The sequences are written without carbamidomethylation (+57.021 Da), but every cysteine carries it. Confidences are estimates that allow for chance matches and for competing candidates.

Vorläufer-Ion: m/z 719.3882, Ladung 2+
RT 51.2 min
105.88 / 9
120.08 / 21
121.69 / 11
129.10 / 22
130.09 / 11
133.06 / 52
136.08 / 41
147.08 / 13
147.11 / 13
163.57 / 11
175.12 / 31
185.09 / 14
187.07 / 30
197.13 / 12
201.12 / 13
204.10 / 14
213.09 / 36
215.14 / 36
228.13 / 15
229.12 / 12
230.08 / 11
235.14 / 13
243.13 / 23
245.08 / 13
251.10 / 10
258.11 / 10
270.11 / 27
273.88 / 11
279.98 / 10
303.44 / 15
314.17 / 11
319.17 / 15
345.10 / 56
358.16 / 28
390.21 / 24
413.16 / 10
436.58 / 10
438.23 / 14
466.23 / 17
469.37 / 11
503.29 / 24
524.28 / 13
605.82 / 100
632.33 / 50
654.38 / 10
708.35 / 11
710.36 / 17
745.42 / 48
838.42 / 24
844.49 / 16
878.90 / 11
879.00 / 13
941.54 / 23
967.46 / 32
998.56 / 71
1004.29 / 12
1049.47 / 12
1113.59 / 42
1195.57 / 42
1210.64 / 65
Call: AGVPDGPVLELASGR
P(correct): 0.99
Formula: C62H104N18O21; Calculated monoisotopic mass: 1436.7623 Da; Error: -0.3 ppm; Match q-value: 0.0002; Measured neutral mass: 1436.762 Da; Order not shown by the fragments: A1-V3, S13-G14
Explained peaks: {"175.12": "y1", "319.17": "y3", "390.21": "y4", "503.29": "y5", "632.33": "y6", "745.42": "y7", "844.49": "y8", "941.54": "y9", "998.56": "y10", "1113.59": "y11", "1210.64": "y12", "605.82": "y12²⁺", "228.13": "b3", "270.11": "PDG internal", "314.17": "ELA internal", "466.23": "PDGPV internal"}

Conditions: Organisms in this study: Homo sapiens and Mycobacterium tuberculosis H37Rv. Recorded for this sample: material: exhaled breath condensate; extract: total protein, trypsin digest. Digestion: trypsin. Source instrument: Q Exactive HF-X.